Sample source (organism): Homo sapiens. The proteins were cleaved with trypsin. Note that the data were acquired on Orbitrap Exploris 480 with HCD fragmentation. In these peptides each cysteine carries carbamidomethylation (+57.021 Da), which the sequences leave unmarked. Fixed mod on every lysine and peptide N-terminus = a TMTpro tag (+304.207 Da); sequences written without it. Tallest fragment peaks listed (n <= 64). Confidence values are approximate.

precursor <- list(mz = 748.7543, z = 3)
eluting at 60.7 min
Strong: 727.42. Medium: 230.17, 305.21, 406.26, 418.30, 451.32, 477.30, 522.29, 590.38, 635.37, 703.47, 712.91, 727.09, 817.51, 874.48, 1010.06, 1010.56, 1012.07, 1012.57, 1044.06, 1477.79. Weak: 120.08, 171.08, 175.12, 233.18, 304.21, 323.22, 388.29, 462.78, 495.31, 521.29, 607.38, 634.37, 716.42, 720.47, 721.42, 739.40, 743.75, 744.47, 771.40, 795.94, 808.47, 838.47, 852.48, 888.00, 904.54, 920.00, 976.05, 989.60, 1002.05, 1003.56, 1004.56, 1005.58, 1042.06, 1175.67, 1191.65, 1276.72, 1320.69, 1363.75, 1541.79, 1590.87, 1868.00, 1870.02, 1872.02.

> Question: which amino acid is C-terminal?
Lysine (K).

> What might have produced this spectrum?
TALINSTGEEVAM[+15.9949]RK
Match confidence: secure

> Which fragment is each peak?
m/z 451.32: y1
m/z 304.21: y2++
m/z 462.78: y5++
m/z 1541.79: y11
m/z 771.40: y11++
m/z 920.00: y14++
m/z 406.26: b1
m/z 477.30: b2
m/z 590.38: b3
m/z 703.47: b4
m/z 817.51: b5
m/z 904.54: b6
m/z 1191.65: b9
m/z 1320.69: b10
m/z 808.47: y4-NH3
m/z 989.60: y6-CH4SO
m/z 1175.67: y8-CH4SO
m/z 1276.72: y9-CH4SO
m/z 1363.75: y10-CH4SO
m/z 1477.79: y11-CH4SO
m/z 739.40: y11-CH4SO++
m/z 1590.87: y12-CH4SO
m/z 888.00: y14-CH4SO++
m/z 727.42: precursor-CH4SO+++
m/z 305.21: tag ion

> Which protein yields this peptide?
Prelamin-A/C (LMNA, P02545), residues 528 to 542.

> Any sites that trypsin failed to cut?
Missed cleavage count: 1; located after R14.